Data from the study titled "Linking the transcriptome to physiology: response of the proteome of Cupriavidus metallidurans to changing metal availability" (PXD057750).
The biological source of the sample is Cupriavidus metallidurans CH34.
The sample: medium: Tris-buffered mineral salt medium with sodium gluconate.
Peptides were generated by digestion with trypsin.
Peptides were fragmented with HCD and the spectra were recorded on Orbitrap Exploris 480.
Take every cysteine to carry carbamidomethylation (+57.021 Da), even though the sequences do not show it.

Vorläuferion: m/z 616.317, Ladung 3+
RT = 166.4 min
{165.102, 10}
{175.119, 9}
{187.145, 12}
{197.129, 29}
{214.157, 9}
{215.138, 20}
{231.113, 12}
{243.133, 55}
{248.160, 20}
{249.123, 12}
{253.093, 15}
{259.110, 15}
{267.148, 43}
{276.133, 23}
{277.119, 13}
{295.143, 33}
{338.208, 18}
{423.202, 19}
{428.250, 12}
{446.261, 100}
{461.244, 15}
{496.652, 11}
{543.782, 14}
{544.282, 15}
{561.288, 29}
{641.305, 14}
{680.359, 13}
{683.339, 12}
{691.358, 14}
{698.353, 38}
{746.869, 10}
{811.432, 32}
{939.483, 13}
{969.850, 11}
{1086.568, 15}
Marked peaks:
m/z 248.160: y2 +TK
m/z 446.261: y4 +PT
m/z 561.288: y5 +D
m/z 698.353: y6 +H
m/z 811.432: y7 +I
m/z 939.483: y8 +Q
m/z 1086.568: y9 +F
m/z 543.782: y9++
m/z 338.208: b3 +(pyro)-QIL
m/z 428.250: y4-H2O
m/z 461.244: y8-H2O++
m/z 197.129: a2
m/z 215.138: internal LE-CO
m/z 243.133: internal LE
m/z 249.123: internal EF-CO
m/z 253.093: internal HD
m/z 259.110: internal EF-H2O
m/z 267.148: internal FF-CO
m/z 276.133: internal FQ
m/z 277.119: internal EF
m/z 295.143: internal FF
m/z 423.202: internal FFQ
m/z 544.282: y9++ M+1
Candidate: (pyro)-QILEFFFQIHDPTTK
Conf.: 0.99
Chemical formula: C89H127N19O24 | Theoretical neutral mass: 1845.9301 Da | Explained intensity: 81% | Taxon: Cupriavidus metallidurans | Precursor neutral mass: 1845.929 Da